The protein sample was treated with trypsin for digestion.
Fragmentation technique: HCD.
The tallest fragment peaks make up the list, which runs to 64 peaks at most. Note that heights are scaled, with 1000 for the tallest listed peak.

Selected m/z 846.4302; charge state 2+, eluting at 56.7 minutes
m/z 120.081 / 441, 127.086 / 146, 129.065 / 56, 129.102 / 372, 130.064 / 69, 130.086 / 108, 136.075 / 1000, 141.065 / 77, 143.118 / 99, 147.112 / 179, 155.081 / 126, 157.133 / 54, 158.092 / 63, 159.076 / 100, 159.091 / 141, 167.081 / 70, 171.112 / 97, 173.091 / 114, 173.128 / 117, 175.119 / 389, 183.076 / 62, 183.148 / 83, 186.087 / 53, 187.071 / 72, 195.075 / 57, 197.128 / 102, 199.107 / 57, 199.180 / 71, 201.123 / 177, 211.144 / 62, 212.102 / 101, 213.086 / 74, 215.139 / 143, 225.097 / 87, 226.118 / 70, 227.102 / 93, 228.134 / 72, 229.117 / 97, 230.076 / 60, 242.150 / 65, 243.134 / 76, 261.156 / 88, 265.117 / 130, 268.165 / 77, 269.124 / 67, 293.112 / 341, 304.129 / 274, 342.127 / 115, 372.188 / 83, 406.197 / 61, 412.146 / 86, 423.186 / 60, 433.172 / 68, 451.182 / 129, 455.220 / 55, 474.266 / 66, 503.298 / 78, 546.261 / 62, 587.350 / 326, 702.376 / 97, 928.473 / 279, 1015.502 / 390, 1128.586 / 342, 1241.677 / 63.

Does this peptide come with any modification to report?
No modification to report.

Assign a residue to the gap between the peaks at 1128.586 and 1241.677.
gap=113.091; residue=leucine or isoleucine (L/I); residue mass=113.084

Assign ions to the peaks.
136.075,immonium Y
141.065,b2-18
143.118,IG-28 internal
158.092,y1-17
159.076,b2
171.112,IG internal
173.128,IS-28 internal
175.119,y1
199.107,PE-28 internal
201.123,IS internal
215.139,EI-28 internal
227.102,PE internal
229.117,DI internal
243.134,EI internal
265.117,TY internal
293.112,YE internal
304.129,b3-18
342.127,PED internal
406.197,YEI internal
423.186,a4
433.172,b4-18
451.182,b4
474.266,y4
587.350,y5
702.376,y6
928.473,y8
1015.502,y9
1128.586,y10
1241.677,y11

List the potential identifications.
GTYEIISPEDIGLER, probability 0.99